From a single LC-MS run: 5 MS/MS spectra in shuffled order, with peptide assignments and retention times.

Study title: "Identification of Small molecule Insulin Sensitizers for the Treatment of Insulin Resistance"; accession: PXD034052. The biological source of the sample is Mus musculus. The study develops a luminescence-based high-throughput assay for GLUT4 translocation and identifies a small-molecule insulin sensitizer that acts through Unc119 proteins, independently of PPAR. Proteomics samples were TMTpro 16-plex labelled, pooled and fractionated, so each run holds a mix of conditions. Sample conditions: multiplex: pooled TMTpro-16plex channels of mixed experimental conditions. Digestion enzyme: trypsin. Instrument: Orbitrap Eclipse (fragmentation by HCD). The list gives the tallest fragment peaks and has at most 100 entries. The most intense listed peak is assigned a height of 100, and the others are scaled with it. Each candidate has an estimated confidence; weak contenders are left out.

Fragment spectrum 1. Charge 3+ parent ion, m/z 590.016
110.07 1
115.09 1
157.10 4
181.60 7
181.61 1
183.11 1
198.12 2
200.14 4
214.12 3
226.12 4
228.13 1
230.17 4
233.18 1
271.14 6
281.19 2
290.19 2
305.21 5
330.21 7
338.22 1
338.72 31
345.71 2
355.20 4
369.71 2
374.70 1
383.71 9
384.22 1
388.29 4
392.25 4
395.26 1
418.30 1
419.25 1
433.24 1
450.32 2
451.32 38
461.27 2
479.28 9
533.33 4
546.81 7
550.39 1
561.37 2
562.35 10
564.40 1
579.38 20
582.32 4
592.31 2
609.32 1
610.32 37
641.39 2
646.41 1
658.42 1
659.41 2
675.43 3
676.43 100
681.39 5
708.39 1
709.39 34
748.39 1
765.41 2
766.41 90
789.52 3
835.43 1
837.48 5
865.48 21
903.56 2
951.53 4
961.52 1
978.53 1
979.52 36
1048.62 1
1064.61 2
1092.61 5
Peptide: [TMTpro]-SSMVGVNLPQK[TMTpro] [secure]
What each peak is:
- 157.10: internal-VG
- 198.12: internal-PQ-CO
- 200.14: internal-NL-CO
- 214.12: internal-VN
- 226.12: internal-PQ
- 228.13: internal-NL
- 271.14: internal-GVN
- 290.19: y2++
- 305.21: whole tag
- 330.21: y3-NH3++
- 338.72: y3++
- 384.22: internal-GVNL
- 392.25: b1
- 395.26: y4++
- 451.32: y1
- 461.27: b2-H2O
- 479.28: b2
- 561.37: y2-H2O
- 562.35: y2-NH3
- 579.38: y2
- 582.32: a3
- 592.31: b3-H2O
- 610.32: b3
- 658.42: y3-H2O
- 659.41: y3-NH3
- 676.43: y3
- 681.39: a4
- 709.39: b4
- 748.39: b5-H2O
- 766.41: b5
- 789.52: y4
- 837.48: a6
- 865.48: b6
- 903.56: y5
- 951.53: a7
- 961.52: b7-H2O
- 979.52: b7
- 1064.61: a8
- 1092.61: b8
Retention time: 32.7 min

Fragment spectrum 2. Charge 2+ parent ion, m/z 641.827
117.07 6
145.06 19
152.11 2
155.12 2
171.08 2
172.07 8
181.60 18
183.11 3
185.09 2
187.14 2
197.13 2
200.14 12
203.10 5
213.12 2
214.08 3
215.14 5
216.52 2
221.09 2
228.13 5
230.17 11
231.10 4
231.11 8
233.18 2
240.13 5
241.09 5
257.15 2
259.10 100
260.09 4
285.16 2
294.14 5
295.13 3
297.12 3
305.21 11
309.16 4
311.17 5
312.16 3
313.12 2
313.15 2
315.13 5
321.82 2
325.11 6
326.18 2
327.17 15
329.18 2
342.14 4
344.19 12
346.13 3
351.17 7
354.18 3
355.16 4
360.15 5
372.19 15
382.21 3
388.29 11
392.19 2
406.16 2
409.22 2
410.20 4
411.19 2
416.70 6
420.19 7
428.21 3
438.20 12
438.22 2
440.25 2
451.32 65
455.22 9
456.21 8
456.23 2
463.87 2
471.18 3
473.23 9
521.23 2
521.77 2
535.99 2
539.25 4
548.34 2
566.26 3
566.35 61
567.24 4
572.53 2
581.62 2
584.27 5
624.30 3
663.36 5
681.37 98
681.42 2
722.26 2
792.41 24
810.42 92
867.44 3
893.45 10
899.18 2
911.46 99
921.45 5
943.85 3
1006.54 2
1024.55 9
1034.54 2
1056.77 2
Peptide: SGNLTEDDK[TMTpro] [secure]
What each peak is:
- 117.07: a2
- 145.06: b2
- 172.07: internal-GN
- 187.14: internal-LT-CO
- 197.13: internal-LT-H2O
- 200.14: internal-NL-CO
- 203.10: internal-TE-CO
- 215.14: internal-LT
- 228.13: internal-NL
- 231.10: internal-TE
- 231.11: a3
- 241.09: b3-H2O
- 259.10: b3
- 285.16: internal-GNL
- 305.21: whole tag
- 311.17: internal-NLT-H2O
- 329.18: internal-NLT
- 344.19: a4
- 346.13: internal-TED
- 354.18: b4-H2O
- 355.16: b4-NH3
- 372.19: b4
- 451.32: y1
- 455.22: b5-H2O
- 456.21: b5-NH3
- 456.23: y5++
- 473.23: b5
- 548.34: y2-H2O
- 566.35: y2
- 584.27: b6-H2O
- 663.36: y3-H2O
- 681.37: y3
- 792.41: y4-H2O
- 810.42: y4
- 893.45: y5-H2O
- 911.46: y5
- 1006.54: y6-H2O
- 1024.55: y6
Retention time: 5.4 min

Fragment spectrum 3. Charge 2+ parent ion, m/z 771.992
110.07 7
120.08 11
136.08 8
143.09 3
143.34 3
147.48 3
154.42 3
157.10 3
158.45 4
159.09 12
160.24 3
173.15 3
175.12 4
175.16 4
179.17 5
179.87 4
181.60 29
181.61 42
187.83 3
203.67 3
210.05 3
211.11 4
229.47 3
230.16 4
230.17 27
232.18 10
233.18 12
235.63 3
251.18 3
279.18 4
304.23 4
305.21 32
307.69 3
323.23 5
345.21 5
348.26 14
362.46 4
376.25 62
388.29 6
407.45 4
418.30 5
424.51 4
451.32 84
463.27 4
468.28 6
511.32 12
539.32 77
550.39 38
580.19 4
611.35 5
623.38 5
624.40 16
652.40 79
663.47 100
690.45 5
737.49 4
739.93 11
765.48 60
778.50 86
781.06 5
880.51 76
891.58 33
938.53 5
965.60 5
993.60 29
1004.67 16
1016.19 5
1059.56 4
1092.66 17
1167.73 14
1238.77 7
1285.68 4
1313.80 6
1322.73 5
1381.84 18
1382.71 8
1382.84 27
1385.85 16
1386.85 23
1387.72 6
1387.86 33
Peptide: [TMTpro]-AYILN[Deamidated]LVK[TMTpro] [secure]
What each peak is:
- 136.08: immonium Y
- 305.21: whole tag
- 348.26: a1
- 376.25: b1
- 451.32: y1
- 511.32: a2
- 539.32: b2
- 550.39: y2
- 624.40: a3
- 652.40: b3
- 663.47: y3
- 737.49: a4
- 765.48: b4
- 778.50: y4
- 880.51: b5
- 891.58: y5
- 965.60: a6
- 993.60: b6
- 1004.67: y6
- 1092.66: b7
- 1167.73: y7
Retention time: 53.8 min

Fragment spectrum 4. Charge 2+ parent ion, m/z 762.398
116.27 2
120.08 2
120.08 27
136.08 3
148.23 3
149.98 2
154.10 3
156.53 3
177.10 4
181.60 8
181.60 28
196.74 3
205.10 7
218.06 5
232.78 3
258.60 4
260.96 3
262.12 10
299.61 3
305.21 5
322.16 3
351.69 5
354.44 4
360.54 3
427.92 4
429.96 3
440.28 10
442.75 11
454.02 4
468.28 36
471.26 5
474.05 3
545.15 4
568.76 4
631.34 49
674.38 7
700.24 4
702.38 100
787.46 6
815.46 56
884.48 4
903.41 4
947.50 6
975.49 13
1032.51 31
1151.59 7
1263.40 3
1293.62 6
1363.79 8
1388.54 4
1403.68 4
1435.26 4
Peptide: [TMTpro]-YYALC[Carbamidomethyl]GFGGVL [secure]
What each peak is:
- 120.08: immonium F
- 136.08: immonium Y
- 177.10: internal-GF-CO
- 205.10: internal-GF
- 218.06: internal-C[Carbamidomethyl]G
- 262.12: internal-GFG
- 305.21: whole tag
- 440.28: a1
- 468.28: b1
- 631.34: b2
- 674.38: a3
- 702.38: b3
- 787.46: a4
- 815.46: b4
- 947.50: a5
- 975.49: b5
- 1032.51: b6
- 1293.62: b9
Retention time: 77.5 min

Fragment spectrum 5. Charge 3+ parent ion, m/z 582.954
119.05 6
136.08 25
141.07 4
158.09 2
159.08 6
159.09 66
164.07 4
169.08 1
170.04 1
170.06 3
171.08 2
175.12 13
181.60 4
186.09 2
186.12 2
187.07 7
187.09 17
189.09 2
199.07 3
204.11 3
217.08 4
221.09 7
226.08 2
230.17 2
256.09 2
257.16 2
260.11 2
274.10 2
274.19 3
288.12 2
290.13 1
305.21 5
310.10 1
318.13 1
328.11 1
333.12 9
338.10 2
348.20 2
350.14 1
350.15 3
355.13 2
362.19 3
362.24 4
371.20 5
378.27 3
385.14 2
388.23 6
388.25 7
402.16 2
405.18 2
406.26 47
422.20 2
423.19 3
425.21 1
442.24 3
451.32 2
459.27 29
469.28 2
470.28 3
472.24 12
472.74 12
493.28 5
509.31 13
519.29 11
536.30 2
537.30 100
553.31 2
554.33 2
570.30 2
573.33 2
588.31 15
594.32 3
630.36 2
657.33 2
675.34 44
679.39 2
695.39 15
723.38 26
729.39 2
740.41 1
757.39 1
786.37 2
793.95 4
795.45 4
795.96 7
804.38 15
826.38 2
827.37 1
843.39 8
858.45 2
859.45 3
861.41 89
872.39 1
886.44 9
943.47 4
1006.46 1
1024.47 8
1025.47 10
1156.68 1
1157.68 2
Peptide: [TMTpro]-TMW[Oxidation]FGESEANVR [probable] or [TMTpro]-TM[Oxidation]WFGESEANVR [outside chance]
The doubt is over which residue is modified.
What each peak is, assuming the first:
- 158.09: y1-NH3
- 159.08: internal-GE-CO
- 159.09: immonium W
- 175.12: y1
- 186.09: internal-AN
- 187.07: internal-GE
- 189.09: internal-ES-CO
- 199.07: internal-ES-H2O
- 217.08: internal-ES
- 256.09: internal-GES-H2O
- 257.16: y2-NH3
- 274.10: internal-GES
- 274.19: y2
- 288.12: internal-SEA
- 305.21: whole tag
- 350.15: internal-W[Oxidation]F
- 371.20: y3-NH3
- 378.27: a1
- 388.23: y3
- 402.16: internal-SEAN
- 406.26: b1
- 422.20: y8-H2O++
- 442.24: y4-NH3
- 459.27: y4
- 509.31: a2
- 519.29: b2-H2O
- 537.30: b2
- 570.30: y5-H2O
- 588.31: y5
- 657.33: y6-H2O
- 675.34: y6
- 786.37: y7-H2O
- 804.38: y7
- 843.39: y8-H2O
- 858.45: a4
- 861.41: y8
- 886.44: b4
- 943.47: b5
Retention time: 28.1 min